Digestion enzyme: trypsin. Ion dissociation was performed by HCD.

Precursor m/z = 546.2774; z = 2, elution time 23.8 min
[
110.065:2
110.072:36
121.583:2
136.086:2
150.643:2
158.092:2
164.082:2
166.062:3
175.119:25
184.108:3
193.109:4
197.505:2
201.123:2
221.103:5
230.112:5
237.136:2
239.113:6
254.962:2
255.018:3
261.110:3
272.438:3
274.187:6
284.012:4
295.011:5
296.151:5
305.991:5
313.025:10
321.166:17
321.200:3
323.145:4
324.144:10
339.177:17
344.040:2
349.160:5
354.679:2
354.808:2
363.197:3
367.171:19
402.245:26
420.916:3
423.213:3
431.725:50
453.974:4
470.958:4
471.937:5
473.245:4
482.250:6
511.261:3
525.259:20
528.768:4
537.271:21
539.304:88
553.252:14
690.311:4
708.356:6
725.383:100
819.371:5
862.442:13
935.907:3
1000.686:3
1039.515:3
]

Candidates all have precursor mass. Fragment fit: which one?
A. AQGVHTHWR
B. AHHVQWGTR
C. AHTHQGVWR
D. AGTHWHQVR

It is D, AGTHWHQVR. Count the b and y ions that match: 1 for A, 1 for B, 1 for C and 13 for D.

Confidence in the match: 99%
Fragment assignments:
y1 175.12
y2 274.19
y3 402.25
y4 539.30
y5 725.38
y5++ 363.20
y6 862.44
y6++ 431.73
y7++ 482.25
b3 230.11
b4 367.17
b5 553.25
b6 690.31
y1-NH3 158.09
y5-NH3 708.36
y5-NH3++ 354.68
y6-NH3++ 423.21
y7-H2O++ 473.25
b4-H2O 349.16
a4 339.18
a5 525.26
p-H2O++ 537.27
TH-H2O internal 221.10
TH internal 239.11
HW-CO internal 296.15
HW internal 324.14
immonium H 110.07